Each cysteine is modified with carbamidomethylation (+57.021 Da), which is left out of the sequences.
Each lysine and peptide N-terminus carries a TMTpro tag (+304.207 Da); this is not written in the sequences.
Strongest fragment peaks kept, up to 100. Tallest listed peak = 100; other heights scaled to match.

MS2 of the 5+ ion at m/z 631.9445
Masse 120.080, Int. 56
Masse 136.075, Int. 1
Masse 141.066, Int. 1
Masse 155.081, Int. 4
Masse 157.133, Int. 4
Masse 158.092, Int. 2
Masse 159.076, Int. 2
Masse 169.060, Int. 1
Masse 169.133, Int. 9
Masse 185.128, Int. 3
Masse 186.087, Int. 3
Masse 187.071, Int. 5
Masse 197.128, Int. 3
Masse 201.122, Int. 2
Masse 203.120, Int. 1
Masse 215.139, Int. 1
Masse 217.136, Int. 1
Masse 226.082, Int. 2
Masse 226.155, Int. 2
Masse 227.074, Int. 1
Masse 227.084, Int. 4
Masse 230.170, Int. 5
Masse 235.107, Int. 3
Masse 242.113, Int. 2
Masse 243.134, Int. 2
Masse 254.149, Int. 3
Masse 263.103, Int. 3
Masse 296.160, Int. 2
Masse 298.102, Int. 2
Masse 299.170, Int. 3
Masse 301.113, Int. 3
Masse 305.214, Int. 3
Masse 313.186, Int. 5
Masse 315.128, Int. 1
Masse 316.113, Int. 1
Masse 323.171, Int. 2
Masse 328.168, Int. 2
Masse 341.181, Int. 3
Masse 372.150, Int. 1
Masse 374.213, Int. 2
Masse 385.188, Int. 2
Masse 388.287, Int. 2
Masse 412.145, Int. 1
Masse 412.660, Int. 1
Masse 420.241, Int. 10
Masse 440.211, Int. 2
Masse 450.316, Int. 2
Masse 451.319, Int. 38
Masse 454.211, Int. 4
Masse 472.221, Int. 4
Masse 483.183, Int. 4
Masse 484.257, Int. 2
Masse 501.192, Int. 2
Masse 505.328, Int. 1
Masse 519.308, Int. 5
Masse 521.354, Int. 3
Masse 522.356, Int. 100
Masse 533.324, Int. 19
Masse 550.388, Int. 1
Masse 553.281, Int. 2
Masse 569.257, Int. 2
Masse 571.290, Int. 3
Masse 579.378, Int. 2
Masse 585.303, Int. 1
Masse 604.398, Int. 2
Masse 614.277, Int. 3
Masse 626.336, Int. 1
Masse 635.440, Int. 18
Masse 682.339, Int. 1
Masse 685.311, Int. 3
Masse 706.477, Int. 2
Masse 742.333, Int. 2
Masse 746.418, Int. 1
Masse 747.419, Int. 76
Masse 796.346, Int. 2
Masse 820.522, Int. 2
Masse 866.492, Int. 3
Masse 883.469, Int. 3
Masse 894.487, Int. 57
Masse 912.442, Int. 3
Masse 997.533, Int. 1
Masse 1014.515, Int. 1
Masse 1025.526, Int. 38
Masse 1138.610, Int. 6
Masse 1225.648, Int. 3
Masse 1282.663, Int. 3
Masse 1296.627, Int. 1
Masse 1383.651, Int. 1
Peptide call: DLVDFMISGPVMVQALEGENAIAK
Match confidence: 0.99
PTMs: only the fixed ones
Formula: C128[13C]14H233N29[15N]4O42S2
Monoisotopic mass: 3154.6903 Da
Precursor error: -1.3 ppm
Cleavages seen: 13 of 23
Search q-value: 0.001
Measured neutral mass: 3154.686 Da
Assignments: imm F (120.080), int. GP (155.081), int. AL-CO (157.133), int. NA-CO (158.092), int. EG-CO (159.076), int. EG-H2O (169.060), int. PV-CO (169.133), int. AL (185.128), int. NA (186.087), int. EG (187.071), int. PV (197.128), int. IS (201.122), int. LE-CO (215.139), int. DF-CO (235.107), int. SGP (242.113), int. LE (243.134), int. GPV (254.149), int. DF (263.103), int. EGE-H2O (298.102), int. VQA (299.170), int. GEN (301.113), cleaved tag (305.214), int. QAL (313.186), int. ENA (315.128), int. EGE (316.113), int. PVM (328.168), int. SGPV (341.181), int. GENA (372.150), int. GPVM (385.188), b1 (420.241), y1 (451.319), a2 (505.328), y2 (522.356), b2 (533.324), a3 (604.398), int. PVMVQA (626.336), y3 (635.440), y4 (706.477), b4 (747.419), y5 (820.522), a5 (866.492), b5 (894.487), a6 (997.533), b6 (1025.526), b7 (1138.610), b8 (1225.648), b9 (1282.663)

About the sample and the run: The peptides result from digestion with trypsin. Spectra were acquired on Orbitrap Exploris 480. Peaks come from MaxQuant's processed lists, in which most multiply charged fragments are given as 1+.